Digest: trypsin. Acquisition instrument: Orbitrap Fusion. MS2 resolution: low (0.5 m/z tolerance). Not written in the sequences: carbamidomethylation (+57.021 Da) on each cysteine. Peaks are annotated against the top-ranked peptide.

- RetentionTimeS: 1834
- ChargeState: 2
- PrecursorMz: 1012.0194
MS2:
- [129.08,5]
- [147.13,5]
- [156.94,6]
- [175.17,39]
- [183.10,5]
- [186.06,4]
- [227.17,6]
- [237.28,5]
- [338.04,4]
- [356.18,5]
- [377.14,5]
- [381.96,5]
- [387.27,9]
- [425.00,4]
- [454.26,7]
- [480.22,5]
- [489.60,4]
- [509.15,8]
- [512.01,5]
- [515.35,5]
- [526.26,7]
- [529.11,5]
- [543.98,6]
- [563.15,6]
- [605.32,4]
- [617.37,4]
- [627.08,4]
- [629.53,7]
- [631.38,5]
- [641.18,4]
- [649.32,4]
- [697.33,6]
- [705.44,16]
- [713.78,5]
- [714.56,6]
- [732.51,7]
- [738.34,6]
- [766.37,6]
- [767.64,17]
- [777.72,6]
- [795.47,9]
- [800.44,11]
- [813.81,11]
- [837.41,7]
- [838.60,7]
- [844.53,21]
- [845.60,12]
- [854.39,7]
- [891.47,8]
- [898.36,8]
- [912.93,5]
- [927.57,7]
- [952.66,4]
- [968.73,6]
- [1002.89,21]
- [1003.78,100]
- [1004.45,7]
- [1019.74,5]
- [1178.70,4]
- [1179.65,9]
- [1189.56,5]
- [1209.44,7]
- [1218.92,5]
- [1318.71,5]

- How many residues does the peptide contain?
  The peptide has 20 residues.

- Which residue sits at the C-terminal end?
  Arginine, symbol R.

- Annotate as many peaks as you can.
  {"129.08": "a1", "175.17": "y1", "186.06": "a2", "377.14": "y3", "480.22": "b4", "631.38": "y6-NH3", "705.44": "y7", "767.64": "b16++", "891.47": "y9", "1002.89": "p-H2O++", "1004.45": "b9", "1189.56": "b12", "1318.71": "b13"}

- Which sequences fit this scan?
    RGHEVIIQAGAGEGSAISDR, confident

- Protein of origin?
  Alanine dehydrogenase (ald, A0QVQ8), residues 29 to 48.

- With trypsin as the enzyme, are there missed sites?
  The chain stayed uncut after R1, which makes 1.

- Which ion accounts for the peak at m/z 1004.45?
  The identity of the m/z 1004.45 peak is b9: the first 9 residues (RGHEVIIQA), charge 1+.